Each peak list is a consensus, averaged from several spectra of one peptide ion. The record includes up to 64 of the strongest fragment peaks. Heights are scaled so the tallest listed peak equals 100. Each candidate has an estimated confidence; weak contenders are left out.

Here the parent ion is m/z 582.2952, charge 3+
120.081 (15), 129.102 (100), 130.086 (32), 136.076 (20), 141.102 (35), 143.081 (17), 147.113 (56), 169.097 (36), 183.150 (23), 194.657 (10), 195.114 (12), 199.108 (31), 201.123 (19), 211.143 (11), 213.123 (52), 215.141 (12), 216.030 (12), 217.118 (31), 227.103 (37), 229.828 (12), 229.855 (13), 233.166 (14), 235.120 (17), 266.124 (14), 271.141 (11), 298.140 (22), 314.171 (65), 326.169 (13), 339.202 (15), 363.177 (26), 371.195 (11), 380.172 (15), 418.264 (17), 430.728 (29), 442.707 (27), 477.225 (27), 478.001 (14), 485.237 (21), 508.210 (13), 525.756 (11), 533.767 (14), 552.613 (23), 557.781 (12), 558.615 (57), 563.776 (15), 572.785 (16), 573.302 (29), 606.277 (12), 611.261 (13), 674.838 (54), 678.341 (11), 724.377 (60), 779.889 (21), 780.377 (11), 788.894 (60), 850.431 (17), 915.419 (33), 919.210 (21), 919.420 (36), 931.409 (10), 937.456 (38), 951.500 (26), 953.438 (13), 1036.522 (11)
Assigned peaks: 147.113 y1 +K | 418.264 y4 +GTI | 674.838 y12^2 | 724.377 y13^2 +V | 788.894 y14^2 +E | 558.615 y15^3 +P | 169.097 b2 +AP | 298.140 b3 +E | 129.102 y1-H2O | 130.086 y1-NH3 | 201.123 y4-NH3^2 | 779.889 y14-H2O^2 | 780.377 y14-NH3^2 | 141.102 a2 | 326.169 internal PEV
Suggested sequence: APEVVEEQRSSDGTIK (90%)
Matched intensity: 38%
Cleavages seen: 6 of 15
Taxon: Escherichia coli
Order not fixed by the main ion series: V5-D12, G13-I15

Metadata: Taxon: Escherichia coli. Fragmentation mode: HCD.